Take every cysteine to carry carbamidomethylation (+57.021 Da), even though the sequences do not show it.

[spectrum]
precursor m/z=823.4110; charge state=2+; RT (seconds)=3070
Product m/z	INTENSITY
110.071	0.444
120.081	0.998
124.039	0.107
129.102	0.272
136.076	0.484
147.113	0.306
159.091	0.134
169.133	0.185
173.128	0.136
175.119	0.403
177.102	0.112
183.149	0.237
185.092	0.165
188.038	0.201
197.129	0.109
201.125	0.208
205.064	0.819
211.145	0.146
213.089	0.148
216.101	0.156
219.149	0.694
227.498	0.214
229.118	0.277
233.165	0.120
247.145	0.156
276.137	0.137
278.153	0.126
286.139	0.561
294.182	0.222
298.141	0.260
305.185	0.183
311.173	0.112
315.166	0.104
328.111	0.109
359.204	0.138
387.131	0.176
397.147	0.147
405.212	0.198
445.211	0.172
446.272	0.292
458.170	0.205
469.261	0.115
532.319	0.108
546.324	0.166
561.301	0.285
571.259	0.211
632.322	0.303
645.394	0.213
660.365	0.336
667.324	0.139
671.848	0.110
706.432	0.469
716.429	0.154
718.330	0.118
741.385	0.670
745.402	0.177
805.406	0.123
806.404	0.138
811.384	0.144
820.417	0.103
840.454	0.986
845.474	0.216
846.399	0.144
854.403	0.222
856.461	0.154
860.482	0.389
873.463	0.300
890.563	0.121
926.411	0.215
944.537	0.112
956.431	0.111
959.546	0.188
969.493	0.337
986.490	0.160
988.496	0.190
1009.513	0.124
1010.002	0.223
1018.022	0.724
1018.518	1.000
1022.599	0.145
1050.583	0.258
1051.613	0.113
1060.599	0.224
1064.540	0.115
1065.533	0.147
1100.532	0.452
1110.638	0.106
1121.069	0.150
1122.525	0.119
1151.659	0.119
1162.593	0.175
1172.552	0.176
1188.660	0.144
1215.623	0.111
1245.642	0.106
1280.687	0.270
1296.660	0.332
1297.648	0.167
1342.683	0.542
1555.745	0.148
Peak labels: 147.113 (y(1)), 532.319 (y(6)), 645.394 (y(7)), 716.429 (y(8)), 845.474 (y(9)), 944.537 (y(10)), 1245.642 (y(13)), 1342.683 (y(14)), 671.848 (y(14)^2), 205.064 (b(2)), 129.102 (y(1)-H2O), 276.137 (a(3))
Proposed peptide: GM(+15.99)VPDDAVEALAGSLGK, 90%
PTMs: oxidation on M2
Molecular formula: C69H116N18O26S
Calculated monoisotopic mass: 1644.8029 Da
Intensity explained: 13%
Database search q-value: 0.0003
Likely co-fragmented peptide: FVDGLMIHSGDPVNYYVDTAVR (3+, m/z 823.41): 175.119 (y(1)), 247.145 (b(2)), 446.272 (y(4)), 561.301 (y(5)), 660.365 (y(6)), 986.490 (y(8)), 1100.532 (y(9)), 1296.660 (y(11)), 1555.745 (y(14))

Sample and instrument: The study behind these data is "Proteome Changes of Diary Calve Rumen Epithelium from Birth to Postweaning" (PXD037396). Sample species: Bos taurus. Experimental condition: strain: Holstein; material: rumen epithelium. Peptides were produced with trypsin as the protease. Note that the data were acquired on Q Exactive HF with HCD fragmentation.